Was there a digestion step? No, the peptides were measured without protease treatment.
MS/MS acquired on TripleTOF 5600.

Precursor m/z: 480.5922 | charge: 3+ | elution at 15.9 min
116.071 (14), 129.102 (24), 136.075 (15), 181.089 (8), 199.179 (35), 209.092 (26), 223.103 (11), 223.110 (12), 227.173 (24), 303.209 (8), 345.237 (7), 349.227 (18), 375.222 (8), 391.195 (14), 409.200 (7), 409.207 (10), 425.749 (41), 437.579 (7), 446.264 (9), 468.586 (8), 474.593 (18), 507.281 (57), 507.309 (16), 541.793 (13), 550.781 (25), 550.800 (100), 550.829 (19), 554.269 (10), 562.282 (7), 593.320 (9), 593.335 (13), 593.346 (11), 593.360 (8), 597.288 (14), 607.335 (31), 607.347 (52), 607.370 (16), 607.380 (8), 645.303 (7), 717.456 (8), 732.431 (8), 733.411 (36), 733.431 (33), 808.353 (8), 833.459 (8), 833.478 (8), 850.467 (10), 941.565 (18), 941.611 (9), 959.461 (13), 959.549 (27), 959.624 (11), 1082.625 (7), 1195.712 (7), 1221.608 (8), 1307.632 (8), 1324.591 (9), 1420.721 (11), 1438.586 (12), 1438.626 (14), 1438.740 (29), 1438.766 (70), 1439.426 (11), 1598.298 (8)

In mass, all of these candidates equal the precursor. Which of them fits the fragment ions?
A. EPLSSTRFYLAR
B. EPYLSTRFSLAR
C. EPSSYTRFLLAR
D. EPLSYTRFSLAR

D.

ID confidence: confident, 99%
Fragment annotation: 550.800 (y9(2+)), 507.281 (y8(2+)), 425.749 (y7(2+)), 607.335 (y10(2+)), 209.092 (b2-H2O), 474.593 (p-H2O(3+)), 136.075 (imm(Y)), 541.793 (y9-H2O(2+)), 593.346 (y5), 409.207 (b4-H2O), 446.264 (y4), 375.222 (y6(2+)), 833.459 (y7-NH3), 437.579 (y11(3+))